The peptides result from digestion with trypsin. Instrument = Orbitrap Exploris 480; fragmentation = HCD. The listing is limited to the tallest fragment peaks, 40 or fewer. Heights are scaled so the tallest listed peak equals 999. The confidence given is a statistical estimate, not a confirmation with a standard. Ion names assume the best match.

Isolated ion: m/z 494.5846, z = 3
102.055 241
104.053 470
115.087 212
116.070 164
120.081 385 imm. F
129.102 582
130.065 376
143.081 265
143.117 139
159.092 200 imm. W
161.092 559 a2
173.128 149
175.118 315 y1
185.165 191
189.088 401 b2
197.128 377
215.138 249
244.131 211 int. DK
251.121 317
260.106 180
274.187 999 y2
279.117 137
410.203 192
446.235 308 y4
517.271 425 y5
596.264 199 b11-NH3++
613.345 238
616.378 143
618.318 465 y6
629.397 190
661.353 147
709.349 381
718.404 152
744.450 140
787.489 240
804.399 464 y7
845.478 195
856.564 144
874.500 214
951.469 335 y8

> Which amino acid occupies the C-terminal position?
R = arginine.

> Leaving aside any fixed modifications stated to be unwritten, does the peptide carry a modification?
No, none.

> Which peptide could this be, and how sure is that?
TSVDKFWTAGDVR [high]

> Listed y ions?
y1, y2, y4, y5, y6, y7 and y8.

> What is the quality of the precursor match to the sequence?
From the calculated m/z, 494.5843, an error of +0.6 ppm follows.

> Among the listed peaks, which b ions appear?
b2.

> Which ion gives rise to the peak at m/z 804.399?
m/z 804.399 is due to y7, that is, the last 7 residues (WTAGDVR), charge 1+.